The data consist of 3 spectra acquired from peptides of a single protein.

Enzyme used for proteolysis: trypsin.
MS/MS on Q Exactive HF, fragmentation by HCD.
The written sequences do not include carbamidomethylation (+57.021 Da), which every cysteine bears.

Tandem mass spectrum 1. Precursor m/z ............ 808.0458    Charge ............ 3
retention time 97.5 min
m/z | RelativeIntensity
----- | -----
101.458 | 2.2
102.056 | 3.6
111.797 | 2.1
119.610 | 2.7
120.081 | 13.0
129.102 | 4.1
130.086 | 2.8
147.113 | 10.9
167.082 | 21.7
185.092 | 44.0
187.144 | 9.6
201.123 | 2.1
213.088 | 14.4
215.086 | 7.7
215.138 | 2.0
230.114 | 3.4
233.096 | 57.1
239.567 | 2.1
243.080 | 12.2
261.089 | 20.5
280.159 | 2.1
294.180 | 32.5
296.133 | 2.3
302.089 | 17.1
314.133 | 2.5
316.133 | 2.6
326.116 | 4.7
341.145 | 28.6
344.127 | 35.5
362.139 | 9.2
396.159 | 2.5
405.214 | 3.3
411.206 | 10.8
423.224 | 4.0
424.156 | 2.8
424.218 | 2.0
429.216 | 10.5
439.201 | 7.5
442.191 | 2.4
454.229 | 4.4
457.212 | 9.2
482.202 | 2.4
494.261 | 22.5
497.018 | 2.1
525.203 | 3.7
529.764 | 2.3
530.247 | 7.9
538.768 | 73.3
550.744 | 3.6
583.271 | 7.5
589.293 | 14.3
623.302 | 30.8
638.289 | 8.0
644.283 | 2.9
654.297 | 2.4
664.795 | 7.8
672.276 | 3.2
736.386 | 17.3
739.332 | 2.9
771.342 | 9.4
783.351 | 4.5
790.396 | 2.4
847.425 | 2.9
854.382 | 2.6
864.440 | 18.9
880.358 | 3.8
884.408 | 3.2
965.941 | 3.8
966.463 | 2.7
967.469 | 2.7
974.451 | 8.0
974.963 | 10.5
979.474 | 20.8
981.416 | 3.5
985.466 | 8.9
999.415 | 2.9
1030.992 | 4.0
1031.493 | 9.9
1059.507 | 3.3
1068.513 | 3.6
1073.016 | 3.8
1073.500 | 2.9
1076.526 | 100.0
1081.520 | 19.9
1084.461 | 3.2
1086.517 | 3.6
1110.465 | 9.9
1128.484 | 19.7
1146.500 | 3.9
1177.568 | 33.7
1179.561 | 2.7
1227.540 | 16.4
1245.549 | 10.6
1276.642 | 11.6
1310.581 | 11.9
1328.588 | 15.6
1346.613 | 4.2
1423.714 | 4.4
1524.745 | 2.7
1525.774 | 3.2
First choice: EMTLNDGHTFVTPDQIEAEFK
How sure: confident, 99%
Assigned peaks: 147.113 y1, 294.180 y2, 423.224 y3, 494.261 y4, 623.302 y5, 736.386 y6, 864.440 y7, 979.474 y8, 1076.526 y9, 538.768 y9^2, 1177.568 y10, 589.293 y10^2, 1276.642 y11, 1423.714 y12, 1524.745 y13, 974.451 y17^2, 1030.992 y18^2, 1081.520 y19^2, 261.089 b2, 362.139 b3, 999.415 b9, 1146.500 b10, 1245.549 b11, 1346.613 b12, 129.102 y1-18, 130.086 y1-17, 405.214 y3-18, 847.425 y7-17, 424.218 y7-17^2, 1059.507 y9-17, 529.764 y9-18^2, 530.247 y9-17^2, 965.941 y17-17^2, 1073.016 y19-17^2, 243.080 b2-18, 344.127 b3-18, 457.212 b4-18, 880.358 b8-18, 981.416 b9-18, 1128.484 b10-18, 1227.540 b11-18, 1328.588 b12-18, 664.795 b12-18^2, 771.342 b14-17^2, 102.056 a1, 233.096 a2, 185.092 internal PD-28, 187.144 internal TL-28, 201.123 internal VT, 213.088 internal PD, 215.138 internal TL, 296.133 internal GHT, 314.133 internal TPD, 341.145 internal PDQ, 424.156 internal NDGH, 442.191 internal TPDQ, 454.229 internal PDQI, 583.271 internal PDQIE, 120.081 immonium F

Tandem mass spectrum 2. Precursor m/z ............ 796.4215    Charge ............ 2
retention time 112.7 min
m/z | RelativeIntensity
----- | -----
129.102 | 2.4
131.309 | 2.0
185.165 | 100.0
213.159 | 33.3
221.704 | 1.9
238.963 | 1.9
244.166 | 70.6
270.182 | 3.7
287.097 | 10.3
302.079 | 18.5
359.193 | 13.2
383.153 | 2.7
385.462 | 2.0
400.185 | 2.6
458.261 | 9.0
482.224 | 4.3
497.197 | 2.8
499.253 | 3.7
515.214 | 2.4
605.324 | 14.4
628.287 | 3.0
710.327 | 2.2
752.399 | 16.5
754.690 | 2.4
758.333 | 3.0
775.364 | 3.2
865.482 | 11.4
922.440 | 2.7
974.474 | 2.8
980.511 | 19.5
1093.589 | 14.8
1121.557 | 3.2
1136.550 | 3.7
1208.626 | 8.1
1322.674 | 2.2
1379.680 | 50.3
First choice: VIGNDLDLFFVDPK
How sure: confident, 99%
Assigned peaks: 244.166 y2, 359.193 y3, 458.261 y4, 605.324 y5, 752.399 y6, 865.482 y7, 980.511 y8, 1093.589 y9, 1208.626 y10, 1322.674 y11, 1379.680 y12, 213.159 b2, 270.182 b3, 499.253 b5, 129.102 y1-18, 482.224 b5-17, 710.327 b7-17, 185.165 a2, 287.097 internal GND, 400.185 internal IGND

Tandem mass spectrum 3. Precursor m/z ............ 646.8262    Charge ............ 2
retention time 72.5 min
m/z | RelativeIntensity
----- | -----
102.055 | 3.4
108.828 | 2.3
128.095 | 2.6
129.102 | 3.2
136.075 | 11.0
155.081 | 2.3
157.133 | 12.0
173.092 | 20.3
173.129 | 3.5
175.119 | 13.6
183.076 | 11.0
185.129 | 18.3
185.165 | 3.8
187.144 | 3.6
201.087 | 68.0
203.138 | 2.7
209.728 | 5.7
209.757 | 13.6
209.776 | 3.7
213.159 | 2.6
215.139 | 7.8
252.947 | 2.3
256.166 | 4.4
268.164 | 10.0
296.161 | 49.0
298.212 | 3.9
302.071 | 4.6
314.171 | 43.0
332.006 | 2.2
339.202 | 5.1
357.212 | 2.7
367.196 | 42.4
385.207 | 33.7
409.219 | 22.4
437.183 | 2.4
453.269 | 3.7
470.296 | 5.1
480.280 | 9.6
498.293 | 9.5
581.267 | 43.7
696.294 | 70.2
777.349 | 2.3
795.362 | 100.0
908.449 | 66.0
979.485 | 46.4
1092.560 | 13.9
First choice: EALALVDGDAYR
How sure: confident, 99%
Assigned peaks: 175.119 y1, 409.219 y3, 581.267 y5, 696.294 y6, 795.362 y7, 908.449 y8, 979.485 y9, 1092.560 y10, 201.087 b2, 314.171 b3, 385.207 b4, 498.293 b5, 777.349 y7-18, 183.076 b2-18, 296.161 b3-18, 367.196 b4-18, 480.280 b5-18, 102.055 a1, 173.092 a2, 357.212 a4, 470.296 a5, 157.133 internal AL-28, 185.129 internal AL, 185.165 internal LV-28, 213.159 internal LV, 256.166 internal ALA, 298.212 internal LAL, 136.075 immonium Y

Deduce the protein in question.
Threonine--tRNA ligase (thrS, A0A3Q8C9X4, Liquorilactobacillus hordei).

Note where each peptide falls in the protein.
EALALVDGDAYR (144-155), VIGNDLDLFFVDPK (244-257), EMTLNDGHTFVTPDQIEAEFK (379-399).

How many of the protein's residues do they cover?
Coverage 7% (47/645 residues).